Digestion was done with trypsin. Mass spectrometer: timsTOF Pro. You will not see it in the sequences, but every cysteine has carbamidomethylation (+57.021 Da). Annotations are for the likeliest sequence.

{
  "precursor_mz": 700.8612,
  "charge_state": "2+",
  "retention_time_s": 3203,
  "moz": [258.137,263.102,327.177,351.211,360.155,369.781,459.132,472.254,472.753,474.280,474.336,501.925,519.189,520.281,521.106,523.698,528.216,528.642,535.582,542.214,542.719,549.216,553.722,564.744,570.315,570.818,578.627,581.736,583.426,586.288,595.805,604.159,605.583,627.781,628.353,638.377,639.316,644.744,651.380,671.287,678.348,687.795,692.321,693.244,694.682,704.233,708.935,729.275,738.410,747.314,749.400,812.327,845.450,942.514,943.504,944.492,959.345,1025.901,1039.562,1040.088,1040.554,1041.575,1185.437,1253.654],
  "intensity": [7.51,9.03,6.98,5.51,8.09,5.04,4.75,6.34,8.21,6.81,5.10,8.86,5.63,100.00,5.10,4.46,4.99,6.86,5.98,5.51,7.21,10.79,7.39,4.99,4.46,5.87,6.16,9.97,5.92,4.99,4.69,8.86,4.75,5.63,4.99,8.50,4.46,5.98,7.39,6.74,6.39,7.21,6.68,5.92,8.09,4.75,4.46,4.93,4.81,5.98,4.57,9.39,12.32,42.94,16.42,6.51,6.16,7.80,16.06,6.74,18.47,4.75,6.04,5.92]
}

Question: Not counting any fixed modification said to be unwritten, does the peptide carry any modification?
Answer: Modifications to report: none.

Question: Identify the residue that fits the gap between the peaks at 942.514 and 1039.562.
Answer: The difference is 97.048, which corresponds to proline (P), residue mass 97.053.

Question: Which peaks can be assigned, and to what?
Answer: y9(2+) at 520.281, y8 at 942.514, b10 at 1040.554, y9 at 1039.562, y7 at 845.450, b2 at 263.102, y3 at 474.280, y11 at 1253.654

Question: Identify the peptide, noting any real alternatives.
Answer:
1) FDVPPANSVLWR 99%